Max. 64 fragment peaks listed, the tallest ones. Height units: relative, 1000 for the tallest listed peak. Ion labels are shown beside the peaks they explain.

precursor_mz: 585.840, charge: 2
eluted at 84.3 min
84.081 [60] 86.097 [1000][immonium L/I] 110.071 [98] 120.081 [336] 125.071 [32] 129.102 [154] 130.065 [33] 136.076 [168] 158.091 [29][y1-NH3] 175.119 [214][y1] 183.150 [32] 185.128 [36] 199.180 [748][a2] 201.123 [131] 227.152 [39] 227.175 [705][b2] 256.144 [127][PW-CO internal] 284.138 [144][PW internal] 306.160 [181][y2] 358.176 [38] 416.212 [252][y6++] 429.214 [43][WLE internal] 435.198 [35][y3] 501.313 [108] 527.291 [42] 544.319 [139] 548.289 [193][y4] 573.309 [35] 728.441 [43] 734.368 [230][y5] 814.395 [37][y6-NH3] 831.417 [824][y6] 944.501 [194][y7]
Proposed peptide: LLLPWLEMR
Confidence: 99%
Modified residues: none; Elemental formula: C56H91N13O12S; Matched intensity: 76%; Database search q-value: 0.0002; Species: Dreissena polymorpha; Observed mass: 1169.665 Da

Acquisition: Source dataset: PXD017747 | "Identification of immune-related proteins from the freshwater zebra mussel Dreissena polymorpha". Taxonomy: Dreissena polymorpha. The peptides result from digestion with trypsin. The peptides were measured on Q Exactive HF.